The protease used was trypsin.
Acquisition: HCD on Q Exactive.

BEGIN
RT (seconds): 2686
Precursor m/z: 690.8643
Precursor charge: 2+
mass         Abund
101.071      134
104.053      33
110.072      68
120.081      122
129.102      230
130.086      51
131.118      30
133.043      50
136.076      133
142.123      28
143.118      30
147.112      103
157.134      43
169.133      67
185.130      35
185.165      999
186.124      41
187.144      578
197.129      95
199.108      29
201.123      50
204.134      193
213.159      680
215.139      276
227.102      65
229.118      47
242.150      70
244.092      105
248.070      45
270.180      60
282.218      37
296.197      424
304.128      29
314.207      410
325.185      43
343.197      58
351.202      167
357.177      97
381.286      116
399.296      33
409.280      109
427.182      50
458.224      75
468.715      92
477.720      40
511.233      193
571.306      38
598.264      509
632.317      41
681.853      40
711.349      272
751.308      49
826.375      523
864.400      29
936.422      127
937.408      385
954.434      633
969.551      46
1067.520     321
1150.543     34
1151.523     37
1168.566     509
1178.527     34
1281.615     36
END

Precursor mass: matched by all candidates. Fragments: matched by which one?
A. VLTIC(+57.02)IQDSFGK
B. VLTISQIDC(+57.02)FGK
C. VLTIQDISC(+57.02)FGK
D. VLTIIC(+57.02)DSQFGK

VLTIQDISC(+57.02)FGK, choice C. Totals of matched b and y ions: 9 for A, 10 for B, 13 for C and 9 for D.

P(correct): 99%
Fragment annotation:
101.071 → immonium Q
120.081 → immonium F
129.102 → y1-H2O
130.086 → y1-NH3
133.043 → immonium C(cam)
147.112 → y1
185.165 → a2
186.124 → y2-H2O
187.144 → internal-LT-CO
197.129 → internal-LT-H2O
201.123 → internal-IS
204.134 → y2
213.159 → b2
215.139 → internal-LT
229.118 → internal-DI
242.150 → internal-IQ
244.092 → internal-QD
248.070 → internal-SC(+57.02)
296.197 → b3-H2O
314.207 → b3
325.185 → internal-TIQ-H2O
343.197 → internal-TIQ
351.202 → y3
357.177 → internal-IQD
409.280 → b4-H2O
458.224 → internal-TIQD
468.715 → y8-H2O 2+
477.720 → y8 2+
511.233 → y4
598.264 → y5
632.317 → y11-H2O 2+
681.853 → p-H2O 2+
711.349 → y6
826.375 → y7
936.422 → y8-H2O
937.408 → y8-NH3
954.434 → y8
1067.520 → y9
1168.566 → y10